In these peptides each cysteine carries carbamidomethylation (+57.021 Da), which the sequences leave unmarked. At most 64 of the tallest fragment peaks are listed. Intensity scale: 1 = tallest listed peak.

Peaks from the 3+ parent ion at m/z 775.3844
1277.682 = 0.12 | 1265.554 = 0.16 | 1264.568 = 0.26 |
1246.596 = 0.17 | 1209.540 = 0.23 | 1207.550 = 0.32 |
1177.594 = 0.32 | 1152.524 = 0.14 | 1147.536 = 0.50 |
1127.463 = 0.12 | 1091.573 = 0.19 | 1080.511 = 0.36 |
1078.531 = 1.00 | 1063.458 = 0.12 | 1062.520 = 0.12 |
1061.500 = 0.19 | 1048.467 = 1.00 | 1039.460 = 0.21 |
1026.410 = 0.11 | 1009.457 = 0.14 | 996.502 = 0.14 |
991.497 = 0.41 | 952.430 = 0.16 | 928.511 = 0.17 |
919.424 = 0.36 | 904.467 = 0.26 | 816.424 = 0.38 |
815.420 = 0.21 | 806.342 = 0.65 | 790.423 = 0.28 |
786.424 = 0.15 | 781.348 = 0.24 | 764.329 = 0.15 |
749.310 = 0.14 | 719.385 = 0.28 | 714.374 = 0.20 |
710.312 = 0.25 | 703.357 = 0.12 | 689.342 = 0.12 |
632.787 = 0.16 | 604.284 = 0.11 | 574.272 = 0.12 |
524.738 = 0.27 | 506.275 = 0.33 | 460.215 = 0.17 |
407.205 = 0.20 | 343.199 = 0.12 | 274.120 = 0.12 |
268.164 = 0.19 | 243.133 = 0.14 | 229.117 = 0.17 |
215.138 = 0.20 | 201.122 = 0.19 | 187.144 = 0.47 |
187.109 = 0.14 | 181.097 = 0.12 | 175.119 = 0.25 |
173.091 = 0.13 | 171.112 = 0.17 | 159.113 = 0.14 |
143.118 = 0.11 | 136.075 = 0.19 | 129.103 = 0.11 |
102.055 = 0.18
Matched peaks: [(175.119, "y1"), (407.205, "y3"), (506.275, "y4"), (719.385, "y6"), (790.423, "y7"), (904.467, "y8"), (991.497, "y9"), (1078.531, "y10"), (1177.594, "y11"), (703.357, "y13++"), (806.342, "b7"), (919.424, "b8"), (460.215, "b8++"), (1048.467, "b9"), (524.738, "b9++"), (1147.536, "b10"), (574.272, "b10++"), (1246.596, "b11"), (1061.500, "y10-NH3"), (815.420, "y16-NH3++"), (143.118, "internal GI-CO"), (159.113, "internal VS-CO"), (171.112, "internal GI"), (187.109, "internal VS"), (201.122, "internal EV-CO"), (215.138, "internal IE-CO"), (229.117, "internal EV"), (243.133, "internal IE"), (102.055, "imm. E"), (136.075, "imm. Y")]
Best candidate: RNDYEAGIEVVSSNANVVMTR (firm)
Intensity explained: 58%; Cleavages seen: 12 of 20; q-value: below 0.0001

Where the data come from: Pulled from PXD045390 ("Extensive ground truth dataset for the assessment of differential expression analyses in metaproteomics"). FASP (pure cultures, matrix 1) or S-Trap (matrices 2, 3) lysis and tryptic digestion, C18 desalting; peptides mixed at defined ratios; 1 µg on 75 cm C18 nanoLC, 140 min gradient, Orbitrap Exploris 480 DDA top15. Proteolytic enzyme: trypsin. Peptides were fragmented with HCD and the spectra were recorded on Orbitrap Exploris 480.